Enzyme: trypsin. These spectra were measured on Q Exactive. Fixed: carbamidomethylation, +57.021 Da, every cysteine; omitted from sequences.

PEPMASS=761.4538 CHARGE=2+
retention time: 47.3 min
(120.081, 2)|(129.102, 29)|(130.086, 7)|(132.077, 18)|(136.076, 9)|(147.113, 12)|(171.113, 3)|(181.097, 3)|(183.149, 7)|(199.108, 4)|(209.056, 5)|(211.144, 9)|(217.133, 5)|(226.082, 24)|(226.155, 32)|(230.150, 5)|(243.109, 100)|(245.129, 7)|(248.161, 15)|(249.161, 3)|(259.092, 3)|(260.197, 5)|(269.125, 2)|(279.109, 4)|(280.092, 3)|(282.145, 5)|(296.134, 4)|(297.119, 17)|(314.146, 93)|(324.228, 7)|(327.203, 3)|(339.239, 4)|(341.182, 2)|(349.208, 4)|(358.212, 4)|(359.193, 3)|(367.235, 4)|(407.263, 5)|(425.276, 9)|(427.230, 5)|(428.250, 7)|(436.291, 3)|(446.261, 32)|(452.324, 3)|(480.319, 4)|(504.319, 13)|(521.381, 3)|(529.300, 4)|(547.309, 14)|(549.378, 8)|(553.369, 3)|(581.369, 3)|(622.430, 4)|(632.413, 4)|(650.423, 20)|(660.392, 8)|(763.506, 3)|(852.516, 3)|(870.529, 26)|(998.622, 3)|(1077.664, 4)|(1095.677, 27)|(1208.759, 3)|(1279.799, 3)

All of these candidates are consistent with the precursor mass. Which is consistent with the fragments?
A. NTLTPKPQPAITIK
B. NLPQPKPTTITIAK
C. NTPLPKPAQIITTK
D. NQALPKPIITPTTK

Answer: D
b and y ions matched to peaks: 2 for A, 1 for B, 3 for C and 14 for D.

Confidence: confident, 99%
Fragment annotation: 129.10 -> y1-H2O, 130.09 -> y1-NH3, 147.11 -> y1, 171.11 -> internal TP-CO, 181.10 -> internal TP-H2O, 183.15 -> internal LP-CO, 199.11 -> internal TP, 211.14 -> internal LP, 226.08 -> b2-NH3, 226.16 -> internal PK, 230.15 -> y2-H2O, 243.11 -> b2, 248.16 -> y2, 296.13 -> b3-H2O, 297.12 -> b3-NH3, 314.15 -> b3, 324.23 -> internal PII, 339.24 -> internal LPK, 349.21 -> y3, 425.28 -> internal PIIT, 427.23 -> b4, 428.25 -> y4-H2O, 436.29 -> internal LPKP, 446.26 -> y4, 452.32 -> internal KPII, 529.30 -> y5-H2O, 547.31 -> y5, 549.38 -> internal PKPII, 650.42 -> internal PKPIIT, 660.39 -> y6, 852.52 -> y8-H2O, 870.53 -> y8, 998.62 -> y9, 1077.66 -> y10-H2O, 1095.68 -> y10, 1208.76 -> y11, 1279.80 -> y12